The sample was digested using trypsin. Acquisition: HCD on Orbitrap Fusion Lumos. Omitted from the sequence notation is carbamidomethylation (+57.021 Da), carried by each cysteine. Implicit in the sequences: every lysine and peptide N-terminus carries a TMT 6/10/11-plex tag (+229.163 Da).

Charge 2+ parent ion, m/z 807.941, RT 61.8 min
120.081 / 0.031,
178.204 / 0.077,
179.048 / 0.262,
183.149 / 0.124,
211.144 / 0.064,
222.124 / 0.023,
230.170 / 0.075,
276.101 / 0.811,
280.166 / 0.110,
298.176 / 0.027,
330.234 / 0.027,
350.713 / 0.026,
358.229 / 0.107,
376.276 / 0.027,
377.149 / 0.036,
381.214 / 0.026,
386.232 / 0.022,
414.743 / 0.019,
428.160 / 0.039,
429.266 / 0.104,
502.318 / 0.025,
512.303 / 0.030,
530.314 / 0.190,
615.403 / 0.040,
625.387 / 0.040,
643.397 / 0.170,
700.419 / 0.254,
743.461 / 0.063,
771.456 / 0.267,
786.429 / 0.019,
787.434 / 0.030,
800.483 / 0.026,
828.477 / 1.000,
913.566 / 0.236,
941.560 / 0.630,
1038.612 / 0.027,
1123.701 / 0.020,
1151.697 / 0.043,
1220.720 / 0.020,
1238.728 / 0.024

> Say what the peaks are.
y1 = 179.048, internal LP-CO = 183.149, internal LP = 211.144, cleaved tag = 230.170, y2 = 276.101, internal PIS-H2O = 280.166, internal PIS = 298.176, a1 = 330.234, b1 = 358.229, y3 = 377.149, b2 = 429.266, a3 = 502.318, b3-H2O = 512.303, b3 = 530.314, a4 = 615.403, b4-H2O = 625.387, b4 = 643.397, b5 = 700.419, a6 = 743.461, b6 = 771.456, a7 = 800.483, b7 = 828.477, a8 = 913.566, b8 = 941.560, b9 = 1038.612, a10 = 1123.701, b10 = 1151.697, b11-H2O = 1220.720, b11 = 1238.728

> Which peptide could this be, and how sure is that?
QATLGAGLPISTPC 0.99

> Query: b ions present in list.
b1, b2, b3, b4, b5, b6, b7, b8, b9, b10 and b11.